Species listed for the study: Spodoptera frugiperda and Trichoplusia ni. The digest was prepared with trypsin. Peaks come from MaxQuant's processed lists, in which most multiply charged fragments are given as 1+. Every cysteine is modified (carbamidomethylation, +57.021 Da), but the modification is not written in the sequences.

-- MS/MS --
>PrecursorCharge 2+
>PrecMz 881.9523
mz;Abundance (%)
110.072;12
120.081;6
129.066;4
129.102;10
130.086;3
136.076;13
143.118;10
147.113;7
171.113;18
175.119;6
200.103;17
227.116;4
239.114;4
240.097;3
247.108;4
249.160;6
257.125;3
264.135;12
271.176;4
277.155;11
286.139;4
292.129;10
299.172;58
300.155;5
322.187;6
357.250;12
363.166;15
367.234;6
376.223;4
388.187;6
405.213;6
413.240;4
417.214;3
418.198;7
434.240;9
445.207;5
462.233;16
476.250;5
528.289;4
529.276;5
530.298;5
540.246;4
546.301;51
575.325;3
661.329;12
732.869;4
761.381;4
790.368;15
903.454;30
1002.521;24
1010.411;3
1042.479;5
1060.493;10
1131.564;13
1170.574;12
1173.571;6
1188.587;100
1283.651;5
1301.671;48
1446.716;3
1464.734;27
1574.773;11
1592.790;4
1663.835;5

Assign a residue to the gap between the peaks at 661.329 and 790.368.
With a residue mass of 129.043, glutamate (E) matches the gap of 129.039.

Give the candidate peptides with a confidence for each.
VAQYLGEVLEDQRDK (0.99)

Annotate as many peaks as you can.
147.113: y1
546.301: y4
661.329: y5
790.368: y6
903.454: y7
1002.521: y8
1131.564: y9
1188.587: y10
1301.671: y11
1464.734: y12
732.869: y12^2
1592.790: y13
1663.835: y14
171.113: b2
299.172: b3
462.233: b4
575.325: b5
761.381: b7
129.102: y1-H2O
130.086: y1-NH3
528.289: y4-H2O
529.276: y4-NH3
1170.574: y10-H2O
1283.651: y11-H2O
1446.716: y12-H2O
1574.773: y13-H2O
445.207: b4-NH3
143.118: a2
271.176: a3
434.240: a4
200.103: int. AQ
249.160: int. YL-CO
264.135: int. QY-CO
277.155: int. YL
286.139: int. GEV
292.129: int. QY
300.155: int. LGE
363.166: int. AQY
405.213: int. QYL
476.250: int. AQYL
136.076: imm Y

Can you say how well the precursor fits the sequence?
Calculated m/z: 881.9521; error: +0.2 ppm.

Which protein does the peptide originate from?
V-type proton ATPase subunit C (SFRICE_016799, A0A2H1WJA5, Spodoptera frugiperda), residues 82 to 96 (shared; other genes: 2).

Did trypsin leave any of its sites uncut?
1 (after R13).